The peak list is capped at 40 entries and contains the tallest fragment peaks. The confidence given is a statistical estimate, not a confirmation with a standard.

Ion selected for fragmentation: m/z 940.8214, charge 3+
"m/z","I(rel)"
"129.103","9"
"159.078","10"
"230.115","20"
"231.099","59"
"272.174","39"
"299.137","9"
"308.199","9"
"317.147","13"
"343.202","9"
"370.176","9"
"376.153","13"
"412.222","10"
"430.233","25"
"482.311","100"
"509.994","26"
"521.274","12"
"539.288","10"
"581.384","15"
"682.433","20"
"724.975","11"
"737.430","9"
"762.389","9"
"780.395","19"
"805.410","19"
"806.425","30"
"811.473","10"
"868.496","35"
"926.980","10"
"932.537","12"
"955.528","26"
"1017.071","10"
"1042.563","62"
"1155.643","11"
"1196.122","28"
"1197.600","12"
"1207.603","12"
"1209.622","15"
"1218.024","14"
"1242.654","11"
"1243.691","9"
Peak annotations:
| m/z | ion |
|---|---|
| 272.174 | y2 +PR |
| 482.311 | y4 +PI |
| 581.384 | y5 +V |
| 682.433 | y6 +T |
| 811.473 | y7 +E |
| 868.496 | y8 +G |
| 955.528 | y9 +S |
| 1042.563 | y10 +S |
| 1155.643 | y11 +L |
| 806.425 | y16^2 |
| 926.980 | y19^2 +PGS |
| 1196.122 | y25^2 |
| 159.078 | b2 +SA |
| 230.115 | b3 +A |
| 343.202 | b4 +L |
| 430.233 | b5 +S |
| 737.430 | b8 +PPL |
| 1209.622 | b14 |
| 412.222 | b5-H2O |
| 231.099 | int ET |
| 299.137 | int GSPG |
| 308.199 | int PPL |
| 370.176 | int PGSQ |
| 539.288 | int PPLGSS |
Possible identities:
1. SAALSPPLGSSPGSPGSQSLSSGETVPIPR (99%)
PTMs: none
Theoretical neutral mass: 2819.4301 Da
Precursor error: +4.3 ppm
Explained intensity: 73%
Bond coverage: 16 of 29
Source protein: F-box only protein 42 (FBXO42, Q6P3S6)
Location: 574-603
Organism: Homo sapiens

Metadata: Origin (species): Homo sapiens. The peptide ions were fragmented by HCD.